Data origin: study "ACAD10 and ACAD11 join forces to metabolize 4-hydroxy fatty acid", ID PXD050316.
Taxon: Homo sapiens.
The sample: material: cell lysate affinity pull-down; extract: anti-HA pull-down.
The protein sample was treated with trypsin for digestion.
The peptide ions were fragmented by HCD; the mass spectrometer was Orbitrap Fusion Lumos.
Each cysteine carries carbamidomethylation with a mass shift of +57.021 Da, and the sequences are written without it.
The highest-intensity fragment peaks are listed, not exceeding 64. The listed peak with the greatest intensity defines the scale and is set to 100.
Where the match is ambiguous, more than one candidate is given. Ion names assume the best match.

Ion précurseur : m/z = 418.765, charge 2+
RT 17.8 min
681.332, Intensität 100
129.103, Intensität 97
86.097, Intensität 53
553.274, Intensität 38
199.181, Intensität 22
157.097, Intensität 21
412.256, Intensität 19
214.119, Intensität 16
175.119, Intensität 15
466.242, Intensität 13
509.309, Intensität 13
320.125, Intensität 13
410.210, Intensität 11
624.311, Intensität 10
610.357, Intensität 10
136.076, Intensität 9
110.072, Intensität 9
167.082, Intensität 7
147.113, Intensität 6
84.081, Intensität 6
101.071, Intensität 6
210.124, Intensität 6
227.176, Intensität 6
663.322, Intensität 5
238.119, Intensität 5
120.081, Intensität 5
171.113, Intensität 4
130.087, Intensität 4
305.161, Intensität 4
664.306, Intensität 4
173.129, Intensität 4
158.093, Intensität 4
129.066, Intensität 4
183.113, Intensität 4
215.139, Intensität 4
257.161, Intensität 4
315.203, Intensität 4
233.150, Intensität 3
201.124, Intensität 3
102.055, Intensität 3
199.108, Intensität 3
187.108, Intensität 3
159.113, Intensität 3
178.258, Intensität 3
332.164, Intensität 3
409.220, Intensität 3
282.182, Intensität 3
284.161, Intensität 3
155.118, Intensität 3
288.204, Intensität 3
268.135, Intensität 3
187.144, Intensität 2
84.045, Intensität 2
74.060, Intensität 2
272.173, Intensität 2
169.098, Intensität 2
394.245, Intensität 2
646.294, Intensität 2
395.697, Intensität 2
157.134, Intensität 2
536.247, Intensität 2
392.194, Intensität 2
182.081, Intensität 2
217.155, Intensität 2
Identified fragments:
- 147.113: y1
- 315.203: y3
- 412.256: y4
- 509.309: y5
- 610.357: y6
- 227.176: b2
- 129.103: y1-H2O
- 130.087: y1-NH3
- 201.124: y2-NH3
- 394.245: y4-H2O
- 199.181: a2
- 74.060: Imm-T
- 84.081: Imm-K-NH3
- 86.097: Imm-L/I
Top hit: IITPPPAK
Probability: 85%
Could also be: another sequence or form (15%)
PTMs: none
Elemental formula: C40H69N9O10
Share of listed intensity explained: 39%
Protein: Core histone macro-H2A.1 (MACROH2A1, O75367)
Taxon: Homo sapiens
Observed mass: 835.515 Da